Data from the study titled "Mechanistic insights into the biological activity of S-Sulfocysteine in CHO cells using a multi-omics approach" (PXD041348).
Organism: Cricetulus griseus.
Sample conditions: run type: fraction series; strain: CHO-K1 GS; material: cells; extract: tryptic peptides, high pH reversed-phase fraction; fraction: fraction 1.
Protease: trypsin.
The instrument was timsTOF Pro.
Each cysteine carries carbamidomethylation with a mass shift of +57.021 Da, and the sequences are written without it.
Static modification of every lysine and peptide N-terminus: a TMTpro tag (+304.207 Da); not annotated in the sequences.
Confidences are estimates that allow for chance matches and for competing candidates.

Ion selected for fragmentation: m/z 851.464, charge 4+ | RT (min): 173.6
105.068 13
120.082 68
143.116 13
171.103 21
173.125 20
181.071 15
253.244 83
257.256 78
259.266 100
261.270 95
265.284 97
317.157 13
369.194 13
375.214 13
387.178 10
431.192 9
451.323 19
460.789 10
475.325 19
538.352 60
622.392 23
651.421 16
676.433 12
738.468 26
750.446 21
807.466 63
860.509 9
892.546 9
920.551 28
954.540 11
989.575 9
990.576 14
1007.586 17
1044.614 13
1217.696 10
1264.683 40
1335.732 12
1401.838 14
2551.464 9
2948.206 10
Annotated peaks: 451.323 y1 +K, 538.352 y2 +S, 738.468 y4 +SI, 954.540 y6 +SE, 475.325 b2 +AV, 622.392 b3 +F, 750.446 b4 +Q, 807.466 b5 +G, 920.551 b6 +L, 1007.586 b7 +S, 1264.683 b9 +QE, 1335.732 b10 +A, 989.575 b7-H2O, 120.082 immonium F
Putative IDs: {"AVFQGLSQEALSACIQSLLGASESISK": "90%"}
Formula: C136[13C]14H250N34[15N]4O48S
Theoretical neutral mass: 3401.8362 Da
Intensity explained: 37%
Bonds covered: 12 of 26
Measured neutral mass: 3401.827 Da
Order not fixed by the main ion series: A1-V2, Q8-E9, L11-A21, S22-E23, S24-I25